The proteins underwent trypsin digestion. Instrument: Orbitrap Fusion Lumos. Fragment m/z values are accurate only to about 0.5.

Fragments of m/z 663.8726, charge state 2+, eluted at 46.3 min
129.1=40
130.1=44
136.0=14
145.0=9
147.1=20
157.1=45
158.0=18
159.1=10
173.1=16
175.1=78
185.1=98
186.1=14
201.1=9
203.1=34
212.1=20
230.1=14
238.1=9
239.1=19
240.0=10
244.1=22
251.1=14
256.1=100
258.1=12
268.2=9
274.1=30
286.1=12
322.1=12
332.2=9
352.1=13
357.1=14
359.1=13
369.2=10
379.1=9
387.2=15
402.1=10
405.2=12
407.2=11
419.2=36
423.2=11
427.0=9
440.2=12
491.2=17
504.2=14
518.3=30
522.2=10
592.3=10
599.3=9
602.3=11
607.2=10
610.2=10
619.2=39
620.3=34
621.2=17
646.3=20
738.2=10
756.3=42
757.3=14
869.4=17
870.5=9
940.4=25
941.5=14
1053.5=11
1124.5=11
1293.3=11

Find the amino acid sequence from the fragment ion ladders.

The uncharged mass of the precursor at m/z 663.8726 (2+) is 1325.731 Da.

In the y series, reading runs from the C-terminus and begins at water plus a proton (19.018):
y1 147.1: +128.1 = K/Q
y3 332.2: +185.1 = maybe A + N, or G + K/Q; order not shown
y4 419.2: +87.0 = S
y5 518.3: +99.1 = V
y6 619.2: +100.9 = T
y7 756.3: +137.1 = H
y8 869.4: +113.1 = L/I
y9 940.4: +71.0 = A
y10 1053.5: +113.1 = L/I
y11 1124.5: +71.0 = A
Step from the final y ion to the whole peptide (MH+): 202.2 = maybe A + M, or D + S, or T + T; order not shown

b series read N-terminus first; origin at a proton (1.007):
b2 203.1: +202.1 = maybe A + M, or D + S, or T + T; order not shown
b3 274.1: +71.0 = A
b4 387.2: +113.1 = L/I

What the steps support is {202.1}ALALHTVS{185.1}(K/Q); they leave the rest open. Any L could be I.

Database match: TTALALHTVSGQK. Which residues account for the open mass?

Gap 202.1 -> TT (202.095)
Gap 185.1 -> GQ (185.080)
Calculated mass 1325.730 Da; observed 1325.731 Da.

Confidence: 99%
Ions assigned:
* 129.1 = y1-H2O
* 147.1 = y1
* 175.1 = a2
* 185.1 = b2-H2O
* 203.1 = b2
* 256.1 = b3-H2O
* 258.1 = y2-NH3
* 274.1 = b3
* 332.2 = y3
* 359.1 = a4
* 369.2 = b4-H2O
* 387.2 = b4
* 419.2 = y4
* 440.2 = b5-H2O
* 518.3 = y5
* 602.3 = y6-NH3
* 619.2 = y6
* 756.3 = y7
* 757.3 = y7 isotope
* 869.4 = y8
* 870.5 = y8 isotope
* 940.4 = y9
* 941.5 = y9 isotope
* 1053.5 = y10
* 1124.5 = y11